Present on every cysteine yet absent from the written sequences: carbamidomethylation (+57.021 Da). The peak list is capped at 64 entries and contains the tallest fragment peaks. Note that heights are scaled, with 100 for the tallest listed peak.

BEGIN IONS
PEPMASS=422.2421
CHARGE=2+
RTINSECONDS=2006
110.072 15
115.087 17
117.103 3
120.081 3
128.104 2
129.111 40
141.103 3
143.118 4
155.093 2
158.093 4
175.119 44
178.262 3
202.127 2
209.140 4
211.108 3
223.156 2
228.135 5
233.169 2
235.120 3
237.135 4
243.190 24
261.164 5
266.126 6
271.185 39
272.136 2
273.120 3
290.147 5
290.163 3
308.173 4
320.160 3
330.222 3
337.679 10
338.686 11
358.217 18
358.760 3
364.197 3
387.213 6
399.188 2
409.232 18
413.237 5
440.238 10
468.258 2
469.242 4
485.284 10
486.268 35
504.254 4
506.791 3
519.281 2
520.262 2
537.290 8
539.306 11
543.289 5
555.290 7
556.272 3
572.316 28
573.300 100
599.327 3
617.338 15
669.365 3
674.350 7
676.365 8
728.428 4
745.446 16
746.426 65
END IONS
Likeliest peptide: ILMPVDR (75%)
Matched peaks: y1-NH3 (158.09), y1 (175.12), y2-H2O (272.14), y2-NH3 (273.12), y2 (290.15), a3 (330.22), b3 (358.22), parent-H2O++ (413.24), y4-H2O (468.26), y4-NH3 (469.24), y4 (486.27), b6 (669.37)

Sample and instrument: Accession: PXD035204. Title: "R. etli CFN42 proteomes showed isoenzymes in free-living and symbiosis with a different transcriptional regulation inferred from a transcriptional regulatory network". Sampled organism(s): Rhizobium etli CFN 42. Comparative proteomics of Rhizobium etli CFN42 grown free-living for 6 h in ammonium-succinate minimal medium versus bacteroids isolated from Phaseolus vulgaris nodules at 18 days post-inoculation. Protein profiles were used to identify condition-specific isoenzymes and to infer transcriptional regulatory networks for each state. Conditions of this sample: strain: CFN42; material: free-living cells; setting: free-living culture; time: 6 h growth; medium: minimal medium with ammonium chloride and succinate. Digestion of the proteins employed trypsin. Tandem mass spectra were obtained on LTQ by means of HCD fragmentation.